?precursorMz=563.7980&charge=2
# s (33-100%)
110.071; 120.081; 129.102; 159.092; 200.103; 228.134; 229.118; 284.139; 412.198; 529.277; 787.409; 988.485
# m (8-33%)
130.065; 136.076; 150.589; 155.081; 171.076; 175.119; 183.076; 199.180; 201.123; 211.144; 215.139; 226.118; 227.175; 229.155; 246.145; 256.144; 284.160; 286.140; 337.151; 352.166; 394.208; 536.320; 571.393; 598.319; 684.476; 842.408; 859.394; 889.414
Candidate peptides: {"AQLGDLPWQV": 0.75}
Neutral mass: 1125.581 Da
Fragment annotation:
159.092	immonium W
183.076	b2-17
200.103	b2
228.134	y2-18
229.118	y2-17
246.145	y2
286.140	internal-LGD
412.198	internal-PWQ
529.277	y4
598.319	b6

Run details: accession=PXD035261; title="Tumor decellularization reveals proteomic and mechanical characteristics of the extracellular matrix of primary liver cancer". organism=Homo sapiens. Peptides were generated by digestion with trypsin. Instrument and fragmentation method: Orbitrap Fusion Lumos, HCD.